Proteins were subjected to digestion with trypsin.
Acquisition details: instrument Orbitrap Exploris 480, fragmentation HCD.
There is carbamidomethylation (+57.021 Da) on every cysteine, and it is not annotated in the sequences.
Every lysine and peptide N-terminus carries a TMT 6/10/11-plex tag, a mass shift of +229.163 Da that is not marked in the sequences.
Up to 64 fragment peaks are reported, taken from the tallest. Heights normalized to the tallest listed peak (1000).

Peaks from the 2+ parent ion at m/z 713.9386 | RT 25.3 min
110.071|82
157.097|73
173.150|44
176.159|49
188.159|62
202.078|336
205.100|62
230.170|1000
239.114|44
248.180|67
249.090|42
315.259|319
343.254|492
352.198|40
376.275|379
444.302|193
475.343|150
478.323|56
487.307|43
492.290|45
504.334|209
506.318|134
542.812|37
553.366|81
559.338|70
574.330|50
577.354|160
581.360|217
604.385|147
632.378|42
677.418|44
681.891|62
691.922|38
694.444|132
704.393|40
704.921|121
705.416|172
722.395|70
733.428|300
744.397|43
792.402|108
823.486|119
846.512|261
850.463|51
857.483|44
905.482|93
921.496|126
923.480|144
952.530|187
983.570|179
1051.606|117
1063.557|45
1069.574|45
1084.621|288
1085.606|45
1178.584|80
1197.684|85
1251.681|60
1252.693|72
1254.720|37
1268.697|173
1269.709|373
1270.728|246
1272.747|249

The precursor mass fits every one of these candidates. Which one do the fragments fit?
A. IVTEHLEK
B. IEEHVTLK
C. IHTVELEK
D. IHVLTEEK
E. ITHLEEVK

E
b and y ion matches: 5 for A, 5 for B, 7 for C, 5 for D and 16 for E.

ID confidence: near certain
Assignments: 376.275: y(1) +K | 475.343: y(2) +V | 604.385: y(3) +E | 733.428: y(4) +E | 846.512: y(5) +L | 983.570: y(6) +H | 492.290: y(6)++ | 1084.621: y(7) +T | 542.812: y(7)++ | 343.254: b(1) +I | 444.302: b(2) +T | 581.360: b(3) +H | 694.444: b(4) +L | 823.486: b(5) +E | 952.530: b(6) +E | 1051.606: b(7) +V | 315.259: a(1) | 553.366: a(3) | 239.114: internal TH | 352.198: internal THL | 110.071: immonium H | 230.170: intact tag